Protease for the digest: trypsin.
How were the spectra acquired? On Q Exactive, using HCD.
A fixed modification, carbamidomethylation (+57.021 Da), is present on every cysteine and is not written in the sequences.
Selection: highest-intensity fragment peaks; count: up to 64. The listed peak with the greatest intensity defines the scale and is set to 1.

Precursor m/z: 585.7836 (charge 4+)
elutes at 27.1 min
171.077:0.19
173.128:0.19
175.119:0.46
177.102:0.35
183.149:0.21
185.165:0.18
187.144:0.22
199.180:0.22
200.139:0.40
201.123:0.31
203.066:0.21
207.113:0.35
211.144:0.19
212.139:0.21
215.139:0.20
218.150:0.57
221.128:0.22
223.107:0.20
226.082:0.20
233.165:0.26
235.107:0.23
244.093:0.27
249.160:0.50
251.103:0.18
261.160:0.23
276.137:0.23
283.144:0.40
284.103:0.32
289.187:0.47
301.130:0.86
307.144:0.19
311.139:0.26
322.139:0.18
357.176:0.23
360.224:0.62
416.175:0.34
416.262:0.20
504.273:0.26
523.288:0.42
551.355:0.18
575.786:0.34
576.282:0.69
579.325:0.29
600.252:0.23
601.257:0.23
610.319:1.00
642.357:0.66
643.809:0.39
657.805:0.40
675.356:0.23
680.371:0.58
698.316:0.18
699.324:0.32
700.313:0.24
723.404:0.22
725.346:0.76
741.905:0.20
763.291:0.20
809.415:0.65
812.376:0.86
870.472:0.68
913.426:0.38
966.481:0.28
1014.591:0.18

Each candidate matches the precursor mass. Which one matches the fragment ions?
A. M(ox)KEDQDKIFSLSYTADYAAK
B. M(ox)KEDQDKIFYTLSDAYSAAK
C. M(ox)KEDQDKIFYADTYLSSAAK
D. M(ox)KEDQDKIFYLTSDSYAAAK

Option: D; peptide: M(ox)KEDQDKIFYLTSDSYAAAK.

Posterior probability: 99%
Ion assignments:
| m/z | ion |
|---|---|
| 610.319 | y6 |
| 812.376 | y8 |
| 725.346 | y7 |
| 360.224 | y4 |
| 218.150 | y2 |
| 289.187 | y3 |
| 523.288 | y5 |
| 657.805 | b10++ |
| 200.139 | y2-H2O |
| 913.426 | y9 |
| 201.123 | y2-NH3 |
| 276.137 | b2 |
| 212.139 | b2-CH4SO |
| 763.291 | b6 |
| 322.139 | internal SYA |
Another precursor seems to contribute: GASFETYAGIR (2+, m/z 586.29): y1 175.119, y4 416.262, y5 579.325, y6 680.371, y7 809.415